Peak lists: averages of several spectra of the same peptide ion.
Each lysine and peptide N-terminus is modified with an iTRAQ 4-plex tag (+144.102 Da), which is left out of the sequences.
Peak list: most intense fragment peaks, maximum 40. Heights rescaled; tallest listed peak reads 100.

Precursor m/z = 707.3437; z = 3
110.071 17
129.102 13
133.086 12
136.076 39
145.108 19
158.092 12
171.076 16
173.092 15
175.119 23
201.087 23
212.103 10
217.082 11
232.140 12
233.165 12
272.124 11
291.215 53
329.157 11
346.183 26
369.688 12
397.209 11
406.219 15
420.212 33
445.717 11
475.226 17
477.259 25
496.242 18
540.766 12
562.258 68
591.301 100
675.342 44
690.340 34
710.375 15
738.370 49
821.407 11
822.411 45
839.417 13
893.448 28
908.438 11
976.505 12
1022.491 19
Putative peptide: FGGANFTSTAEAFISENGR
Match confidence: 99%
Mods: only the fixed ones | Matched intensity: 66% | Cleavages seen: 14 of 18 | Source protein: Proline--tRNA ligase (proRS, Q8I5R7) | Protein positions: 454-472 | Order taken from the database: F1-G3, S8-A10
Fragment assignments:
175.119: y1
232.140: y2
346.183: y3
475.226: y4
562.258: y5
675.342: y6
822.411: y7
893.448: y8
1022.491: y9
406.219: b3
477.259: b4
591.301: b5
738.370: b6
839.417: b7
158.092: y1-17
329.157: y3-17
821.407: b7-18
908.438: b8-18
710.375: a6
173.092: int(TA)
201.087: int(AE)
217.082: int(SE)
272.124: int(AEA)
145.108: cleaved tag

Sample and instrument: organism=Plasmodium falciparum. Fragmentation was carried out by HCD.